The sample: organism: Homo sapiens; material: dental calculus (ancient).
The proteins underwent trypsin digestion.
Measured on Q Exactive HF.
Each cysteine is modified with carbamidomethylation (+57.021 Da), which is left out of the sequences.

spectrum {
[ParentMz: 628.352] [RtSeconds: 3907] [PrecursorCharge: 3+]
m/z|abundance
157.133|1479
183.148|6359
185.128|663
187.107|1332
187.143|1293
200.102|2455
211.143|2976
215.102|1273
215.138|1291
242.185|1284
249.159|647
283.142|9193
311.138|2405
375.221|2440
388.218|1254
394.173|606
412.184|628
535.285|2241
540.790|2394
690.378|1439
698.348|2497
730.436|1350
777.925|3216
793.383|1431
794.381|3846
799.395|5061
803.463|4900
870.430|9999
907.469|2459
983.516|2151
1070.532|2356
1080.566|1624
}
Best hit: YKEIVGLPLATYFSGPK
Match confidence: 99%
Also possible: none in contention
Mods: none | Formula: C91H139N19O24 | Monoisotopic mass: 1882.0240 Da | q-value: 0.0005 | Measured neutral mass: 1882.034 Da | Order not fixed by the main ion series: Y1-G6, S14-K17
Peak assignments: y4 (388.22), internal-TYF-H2O (394.17), internal-TYF (412.18), y5 (535.29), y10(2+) (540.79), b6 (690.38), y6 (698.35), y7 (799.40), b7 (803.46), y8 (870.43), y9 (983.52), y10 (1080.57)